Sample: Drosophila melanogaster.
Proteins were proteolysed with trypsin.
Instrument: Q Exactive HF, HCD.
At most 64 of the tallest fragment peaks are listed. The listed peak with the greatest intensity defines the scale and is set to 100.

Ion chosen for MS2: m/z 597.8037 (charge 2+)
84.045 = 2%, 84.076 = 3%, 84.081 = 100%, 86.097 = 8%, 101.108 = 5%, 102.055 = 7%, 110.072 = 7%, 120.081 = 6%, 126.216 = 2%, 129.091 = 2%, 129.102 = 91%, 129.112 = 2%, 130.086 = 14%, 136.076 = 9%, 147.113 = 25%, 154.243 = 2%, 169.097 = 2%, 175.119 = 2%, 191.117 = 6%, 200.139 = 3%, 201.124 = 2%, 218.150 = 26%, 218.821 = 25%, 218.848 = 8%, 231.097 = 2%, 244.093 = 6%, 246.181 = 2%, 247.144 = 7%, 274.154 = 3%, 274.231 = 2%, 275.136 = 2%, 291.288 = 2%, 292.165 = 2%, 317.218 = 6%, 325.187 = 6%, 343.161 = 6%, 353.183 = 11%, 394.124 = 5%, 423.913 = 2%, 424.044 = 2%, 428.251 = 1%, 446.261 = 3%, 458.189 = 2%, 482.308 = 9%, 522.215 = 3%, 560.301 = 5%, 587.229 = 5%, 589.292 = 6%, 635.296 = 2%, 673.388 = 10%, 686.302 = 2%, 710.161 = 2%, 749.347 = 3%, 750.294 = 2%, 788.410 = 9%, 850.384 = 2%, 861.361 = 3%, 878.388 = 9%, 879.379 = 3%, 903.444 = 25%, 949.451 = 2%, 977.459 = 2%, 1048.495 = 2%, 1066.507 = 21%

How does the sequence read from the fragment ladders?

The 2+ precursor at m/z 597.8037 corresponds to a neutral mass of 1193.593 Da.

y-ion series, C-terminus onward, starting at 19.018 (water plus a proton):
y1 147.113: +128.095 = K
y2 218.150: +71.037 = A
y3 317.218: +99.068 = V
y4 446.261: +129.043 = E
y5 560.301: +114.040 = N
y6 673.388: +113.087 = L/I
y7 788.410: +115.022 = D
y8 903.444: +115.034 = D
y9 1066.507: +163.063 = Y
MH+ exceeds the last y ion by 128.09, corresponding to K

In the b series, reading runs from the N-terminus and begins at a proton (1.007):
b2 292.165: +291.158 = a gap (could be K + Y, in either order)
b4 522.215: +230.050 = a mass that would fit D + D
b5 635.296: +113.081 = L/I
b6 749.347: +114.051 = N
b7 878.388: +129.041 = E
b8 977.459: +99.071 = V
b9 1048.495: +71.036 = A
From the last b ion up to MH+ less water: 128.09 = K

The peptide that matches is KYDDLNEVAK, with a calculated mass of 1193.593 Da. The mass differences alone cannot distinguish L from I.

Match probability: 0.99
Peak labels: [(84.08, "K-NH3 immonium"), (129.10, "y1-H2O"), (218.15, "y2"), (903.44, "y8"), (147.11, "y1"), (1066.51, "y9"), (130.09, "y1-NH3"), (673.39, "y6"), (136.08, "Y immonium"), (788.41, "y7"), (878.39, "b7"), (86.10, "L/I immonium"), (102.06, "E immonium"), (589.29, "precursor-NH3²⁺"), (343.16, "int. DLN"), (317.22, "y3"), (394.12, "int. YDD"), (560.30, "y5"), (101.11, "a1"), (200.14, "y2-H2O"), (522.22, "b4"), (274.15, "b2-H2O"), (749.35, "b6"), (861.36, "b7-NH3"), (446.26, "y4"), (977.46, "b8"), (635.30, "b5"), (1048.50, "b9"), (275.14, "b2-NH3"), (201.12, "y2-NH3"), (84.05, "E-H2O immonium"), (292.17, "b2"), (458.19, "int. DDLN"), (428.25, "y4-H2O")]